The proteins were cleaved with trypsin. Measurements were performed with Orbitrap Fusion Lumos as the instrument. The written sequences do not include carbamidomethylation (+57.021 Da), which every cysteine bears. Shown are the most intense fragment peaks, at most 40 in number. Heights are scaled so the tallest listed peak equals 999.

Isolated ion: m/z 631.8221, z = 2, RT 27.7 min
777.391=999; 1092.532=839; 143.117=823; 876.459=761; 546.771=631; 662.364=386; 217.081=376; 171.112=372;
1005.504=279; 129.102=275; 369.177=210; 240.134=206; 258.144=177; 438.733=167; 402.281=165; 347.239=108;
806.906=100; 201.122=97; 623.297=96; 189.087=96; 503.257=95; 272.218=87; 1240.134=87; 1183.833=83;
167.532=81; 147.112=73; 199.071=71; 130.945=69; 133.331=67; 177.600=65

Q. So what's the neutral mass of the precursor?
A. 1261.630 Da, the result of (m/z minus 1.00728) times 2.

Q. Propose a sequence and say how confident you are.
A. GLSEVDMEVRK
P(correct): 99%

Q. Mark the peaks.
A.
ion	m/z
y1-18	129.102
a2	143.117
y1	147.112
b2	171.112
internal SE-28	189.087
internal SE-18	199.071
internal LS	201.122
internal SE	217.081
b3-18	240.134
b3	258.144
b4-18	369.177
y3	402.281
y7^2+	438.733
y8^2+	503.257
y9^2+	546.771
y5	662.364
y6	777.391
y7	876.459
y8	1005.504
y9	1092.532

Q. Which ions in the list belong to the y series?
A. y1, y3, y5, y6, y7, y8 and y9.

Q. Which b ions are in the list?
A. b2 and b3.

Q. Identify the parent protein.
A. DUF4393 domain-containing protein (Fjoh_3573, A5FDZ0), residues 76 to 86.

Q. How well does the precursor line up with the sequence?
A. The m/z should be 631.8241 in theory, so the error is -3.2 ppm.